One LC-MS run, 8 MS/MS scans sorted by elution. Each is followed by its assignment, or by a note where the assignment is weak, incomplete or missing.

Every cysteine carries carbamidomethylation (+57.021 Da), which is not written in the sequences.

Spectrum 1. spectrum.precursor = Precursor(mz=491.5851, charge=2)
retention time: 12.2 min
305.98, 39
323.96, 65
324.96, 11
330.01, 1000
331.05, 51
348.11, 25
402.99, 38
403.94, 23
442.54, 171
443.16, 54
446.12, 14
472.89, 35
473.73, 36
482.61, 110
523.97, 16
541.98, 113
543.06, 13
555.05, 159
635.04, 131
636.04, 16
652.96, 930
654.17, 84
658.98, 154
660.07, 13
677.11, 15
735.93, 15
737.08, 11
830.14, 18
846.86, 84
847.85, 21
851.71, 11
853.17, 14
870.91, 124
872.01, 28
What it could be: no peptide assigned
Observed mass: 981.156 Da

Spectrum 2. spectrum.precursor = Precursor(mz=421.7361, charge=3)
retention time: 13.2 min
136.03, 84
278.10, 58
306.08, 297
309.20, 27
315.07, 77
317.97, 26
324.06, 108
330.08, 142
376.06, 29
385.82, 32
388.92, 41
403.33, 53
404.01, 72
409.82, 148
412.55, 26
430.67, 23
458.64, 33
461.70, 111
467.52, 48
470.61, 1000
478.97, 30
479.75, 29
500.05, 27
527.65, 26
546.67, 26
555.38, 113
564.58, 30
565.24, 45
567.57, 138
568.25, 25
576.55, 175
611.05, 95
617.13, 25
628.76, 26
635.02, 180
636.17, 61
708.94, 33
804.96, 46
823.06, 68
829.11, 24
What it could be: no reliable match
Observed mass: 1262.186 Da

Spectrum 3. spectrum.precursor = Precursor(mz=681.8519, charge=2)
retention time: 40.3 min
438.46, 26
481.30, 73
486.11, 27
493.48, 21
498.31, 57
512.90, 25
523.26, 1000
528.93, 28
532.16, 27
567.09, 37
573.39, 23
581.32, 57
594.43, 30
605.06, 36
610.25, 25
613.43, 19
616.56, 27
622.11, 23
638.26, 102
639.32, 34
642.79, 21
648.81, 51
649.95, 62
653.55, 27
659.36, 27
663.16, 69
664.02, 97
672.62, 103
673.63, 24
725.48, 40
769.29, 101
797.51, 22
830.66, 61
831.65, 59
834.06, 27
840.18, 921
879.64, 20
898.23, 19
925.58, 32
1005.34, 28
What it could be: no peptide assigned
Observed mass: 1361.689 Da

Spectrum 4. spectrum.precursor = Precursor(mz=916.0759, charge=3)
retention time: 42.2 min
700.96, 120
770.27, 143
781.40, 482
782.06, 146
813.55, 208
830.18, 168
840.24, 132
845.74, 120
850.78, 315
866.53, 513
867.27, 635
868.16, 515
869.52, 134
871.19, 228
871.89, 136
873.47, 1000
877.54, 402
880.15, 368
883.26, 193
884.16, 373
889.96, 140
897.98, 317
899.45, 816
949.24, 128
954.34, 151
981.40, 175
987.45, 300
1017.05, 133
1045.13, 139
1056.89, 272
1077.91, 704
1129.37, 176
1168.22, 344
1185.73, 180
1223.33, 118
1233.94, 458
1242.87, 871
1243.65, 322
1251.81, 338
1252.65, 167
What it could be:
1. TASISSS(ph)PSEGTPAVGSYGCTPQSLPK (very weak)
2. TASISSSPSEGT(ph)PAVGSYGCTPQSLPK (very weak)
3. TASIS(ph)SSPSEGTPAVGSYGCTPQSLPK (very weak)
4. TAS(ph)ISSSPSEGTPAVGSYGCTPQSLPK (very weak)
Observed mass: 2745.206 Da
Peak identities, assuming the first: y7 (770.27); y9 (987.45); y15^2 (781.40); y20^2 (1017.05); b26-H3PO4^2 or b25^2 (1251.81)

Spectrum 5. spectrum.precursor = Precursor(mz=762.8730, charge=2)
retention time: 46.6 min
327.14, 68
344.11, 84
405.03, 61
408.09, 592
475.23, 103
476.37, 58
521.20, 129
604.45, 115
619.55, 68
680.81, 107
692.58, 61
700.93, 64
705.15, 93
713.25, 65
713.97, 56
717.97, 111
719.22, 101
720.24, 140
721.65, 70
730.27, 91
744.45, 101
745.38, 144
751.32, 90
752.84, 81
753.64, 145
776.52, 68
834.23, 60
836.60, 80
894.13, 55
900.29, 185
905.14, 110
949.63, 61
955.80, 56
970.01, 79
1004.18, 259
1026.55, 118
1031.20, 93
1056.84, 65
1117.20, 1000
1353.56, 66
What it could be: no peptide assigned
Observed mass: 1523.731 Da

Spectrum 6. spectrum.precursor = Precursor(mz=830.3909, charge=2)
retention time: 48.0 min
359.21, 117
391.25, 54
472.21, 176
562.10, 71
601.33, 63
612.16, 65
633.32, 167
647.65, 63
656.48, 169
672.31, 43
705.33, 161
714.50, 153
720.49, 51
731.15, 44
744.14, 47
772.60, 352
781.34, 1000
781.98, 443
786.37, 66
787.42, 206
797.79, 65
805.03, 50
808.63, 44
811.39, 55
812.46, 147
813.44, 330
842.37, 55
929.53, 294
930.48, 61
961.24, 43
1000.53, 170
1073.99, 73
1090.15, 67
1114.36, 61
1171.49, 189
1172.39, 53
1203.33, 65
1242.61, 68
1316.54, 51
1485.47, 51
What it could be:
1. SYS(ph)AGNASQLELLAR (strong)
2. S(ph)YSAGNASQLELLAR (very weak)
Chemical formula: C67H111N20O27P
Theoretical neutral mass: 1658.7665 Da
Species: Mus musculus
Observed mass: 1658.767 Da
Order not shown by the fragments: S1-Y2, A4-N6, L13-R15
Peak identities, assuming the first: y3 (359.21); y4 (472.21); y5 (601.33); y6 (714.50); y7 (842.37); y8 (929.53); y9 (1000.53); y12 (1242.61); y13^2 (705.33); b7 (731.15); y13-H3PO4^2 (656.48); b4-H3PO4 (391.25); b6-H3PO4 (562.10); b7-H3PO4 (633.32); b13-H3PO4 (1316.54); y11 or b11-NH3 (1171.49); prec-H3PO4^2 (781.34); y8 13C (930.48)

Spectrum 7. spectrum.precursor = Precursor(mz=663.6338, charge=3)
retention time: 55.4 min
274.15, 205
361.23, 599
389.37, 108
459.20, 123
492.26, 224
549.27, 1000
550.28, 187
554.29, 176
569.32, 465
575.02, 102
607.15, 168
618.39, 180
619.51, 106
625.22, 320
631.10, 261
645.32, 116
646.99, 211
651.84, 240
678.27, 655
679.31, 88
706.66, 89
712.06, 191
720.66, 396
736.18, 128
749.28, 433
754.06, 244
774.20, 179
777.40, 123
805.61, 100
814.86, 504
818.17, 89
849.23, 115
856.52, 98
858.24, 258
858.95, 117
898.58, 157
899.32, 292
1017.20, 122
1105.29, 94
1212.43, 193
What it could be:
1. AS(ph)LSDLSSLEEVEGMSVR (moderate)
2. ASLS(ph)DLSSLEEVEGMSVR (very weak)
Species: Mus musculus
Observed mass: 1987.880 Da
Peak identities, assuming the first: y2 (274.15); y3 (361.23); y4 (492.26); y5 (549.27); y6 (678.27); y7 (777.40); y7^2 (389.37); y10^2 (575.02); y11^2 (618.39); b5 (554.29); b11 (1212.43); b13^2 (720.66); b14^2 (749.28); b15^2 (814.86); b6-H3PO4 (569.32); b7-H2O (736.18); b9-H3PO4 (856.52); b11^2 or b12-H3PO4^2 (607.15); prec-H3PO4^3 (631.10); y5 13C (550.28); y6 13C (679.31)

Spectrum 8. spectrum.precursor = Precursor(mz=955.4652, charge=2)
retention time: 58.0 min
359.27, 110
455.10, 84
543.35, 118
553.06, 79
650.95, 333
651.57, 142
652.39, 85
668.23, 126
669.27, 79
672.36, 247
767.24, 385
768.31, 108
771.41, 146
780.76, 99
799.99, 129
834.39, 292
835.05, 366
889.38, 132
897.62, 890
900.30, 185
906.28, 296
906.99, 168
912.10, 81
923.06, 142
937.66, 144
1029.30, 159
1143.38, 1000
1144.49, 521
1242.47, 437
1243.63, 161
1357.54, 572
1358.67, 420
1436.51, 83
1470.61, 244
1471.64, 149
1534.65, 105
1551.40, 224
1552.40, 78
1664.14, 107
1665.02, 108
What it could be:
1. GSS(ph)QLDVNEEVEALIVK (moderate)
2. GS(ph)SQLDVNEEVEALIVK (very weak)
Species: Mus musculus
Observed mass: 1908.916 Da
Peak identities, assuming the first: y3 (359.27); y5 (543.35); y6 (672.36); y7 (771.41); y8 (900.30); y9 (1029.30); y10 (1143.38); y11 (1242.47); y12 (1357.54); y13 (1470.61); y14^2 (799.99); b5 (553.06); b6 (668.23); b7 (767.24); b14 (1551.40); y15-H3PO4^2 (834.39); b6-NH3 (650.95); b9-H3PO4 (912.10); b5-H3PO4 or y4-NH3 (455.10); prec-H3PO4^2 (906.28); b7 13C (768.31); y10 13C (1144.49); y11 13C (1243.63); y12 13C (1358.67); y13 13C (1471.64); b14 13C (1552.40)

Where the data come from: Species: Mus musculus. Conditions of this sample: run type: fraction series; material: testis; extract: phosphopeptides, SCX-IMAC enrichment; fraction: 3. Cleavage enzyme: trypsin. Spectra were acquired by CID fragmentation; the instrument was LTQ Orbitrap. Fragment tolerance: 0.5 m/z.